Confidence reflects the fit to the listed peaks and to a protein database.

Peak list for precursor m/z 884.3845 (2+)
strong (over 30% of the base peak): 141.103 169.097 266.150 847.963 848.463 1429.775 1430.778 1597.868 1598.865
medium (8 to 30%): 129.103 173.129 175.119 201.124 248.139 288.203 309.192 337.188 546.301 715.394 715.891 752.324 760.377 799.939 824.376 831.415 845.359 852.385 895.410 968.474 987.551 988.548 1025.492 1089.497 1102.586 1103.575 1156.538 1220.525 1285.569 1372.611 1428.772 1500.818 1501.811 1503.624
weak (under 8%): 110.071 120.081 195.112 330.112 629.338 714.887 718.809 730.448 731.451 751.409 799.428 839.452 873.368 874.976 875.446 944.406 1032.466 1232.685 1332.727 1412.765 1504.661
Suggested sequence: TVMSEMGHAM(ox)MGSGVAR [tentative, 45%]; alternatively TVMSEMGHAMM(ox)GSGVAR [tentative, 45%]
The fragments leave the site open.
Protein match: Cell division protein FtsZ (ftsZ, Q9KPH1); Residues: 216-232
Fragment ions (top candidate):
  110.071 immonium H
  173.129 a2
  175.119 y1
  201.124 b2
  546.301 y6
  718.809 y14++
  760.377 y8-CH4SO
  824.376 y8
  831.415 y9-CH4SO
  852.385 precursor-CH4SO++
  873.368 b8
  895.410 y9
  944.406 b9
  968.474 y10-CH4SO
  1025.492 y11-CH4SO
  1032.466 y10
  1089.497 y11
  1156.538 y12-CH4SO
  1220.525 y12
  1372.611 y14-CH4SO
Another precursor seems to contribute: APPAPTKDQELLSEIR, charge 2, m/z 882.98; its peaks: b2 169.097, b3 266.150, y2 288.203, b4 337.188, y6 730.448, y8 987.551, y12 1428.772

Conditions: organism=Vibrio cholerae O1 biovar El Tor str. N16961. Membrane fractions of Vibrio cholerae wild type, a glpG deletion mutant and an rssP insertion mutant were compared by label-free proteomics. The aim was to find proteins that need the rhomboid proteases GlpG or RssP for membrane localization. Conditions of this sample: strain: N16961; material: membrane fraction; fraction: gel band 10. The protease here was trypsin. Mass spectrometer used: Orbitrap Fusion Lumos.